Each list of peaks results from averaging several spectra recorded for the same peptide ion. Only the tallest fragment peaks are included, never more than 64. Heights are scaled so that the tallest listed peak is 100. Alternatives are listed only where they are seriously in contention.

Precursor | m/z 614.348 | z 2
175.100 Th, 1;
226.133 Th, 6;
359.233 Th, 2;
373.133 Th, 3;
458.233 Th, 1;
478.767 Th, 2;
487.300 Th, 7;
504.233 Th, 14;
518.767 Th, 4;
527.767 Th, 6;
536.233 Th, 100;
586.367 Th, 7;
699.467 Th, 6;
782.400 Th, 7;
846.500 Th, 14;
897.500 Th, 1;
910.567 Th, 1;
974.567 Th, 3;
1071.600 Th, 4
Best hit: GVPQM[Oxidation]IVQAIR
P(correct): 99%
Calculated mass: 1226.6805 Da
Matched intensity: 23%
Source protein: Apolipoprotein B-100 (Apob, Q7TMA5)
Species: Rattus norvegicus
Residues the ladder does not order: G1-V2, A9-R11
Fragment annotation: y3+ = 359.233, y4+ = 487.300, y5+ = 586.367, y6+ = 699.467, y7+ = 846.500, y8+ = 974.567, y9+ = 1071.600

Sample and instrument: This sample is of Rattus norvegicus origin. The fragments were produced by CID.